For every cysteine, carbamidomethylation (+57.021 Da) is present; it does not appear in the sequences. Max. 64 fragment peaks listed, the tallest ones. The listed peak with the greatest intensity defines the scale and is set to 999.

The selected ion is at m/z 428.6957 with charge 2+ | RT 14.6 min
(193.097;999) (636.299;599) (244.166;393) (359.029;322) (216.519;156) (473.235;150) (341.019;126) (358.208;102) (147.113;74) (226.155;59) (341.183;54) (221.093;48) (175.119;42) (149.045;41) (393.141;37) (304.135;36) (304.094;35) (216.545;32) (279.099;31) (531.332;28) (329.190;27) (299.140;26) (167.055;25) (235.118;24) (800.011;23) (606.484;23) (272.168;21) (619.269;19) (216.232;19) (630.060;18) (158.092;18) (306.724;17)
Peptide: GYYDNPK [0.99]
Mods: none
Calculated mass: 855.3763 Da
Share of listed intensity explained: 71%
Backbone bonds with an ion: 5 of 6
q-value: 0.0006
Protein: Malectin (MLEC, A0AAA9TDE9)
Residues: 189-195
Protein's organism: Bos taurus
Measured neutral mass: 855.377 Da
Assigned peaks: 147.113 y1; 244.166 y2; 358.208 y3; 473.235 y4; 636.299 y5; 221.093 b2; 226.155 y2-H2O; 341.183 y3-NH3; 619.269 y5-NH3; 193.097 a2; 279.099 internal YD; 393.141 internal YDN

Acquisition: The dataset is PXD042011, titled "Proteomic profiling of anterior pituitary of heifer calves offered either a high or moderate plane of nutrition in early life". Sample origin: Bos taurus. Frozen pituitary tissue was bead-homogenised and the protein extracted, then digested with the PreOmics iST kit. Label-free LC-MS/MS used an M-Class UPLC coupled to a Q Exactive HF-X in random order. Proteins were quantified with MaxQuant. Conditions of this sample: material: anterior pituitary; time: 21 weeks of age. Proteolytic enzyme: trypsin. Which fragmentation method? HCD.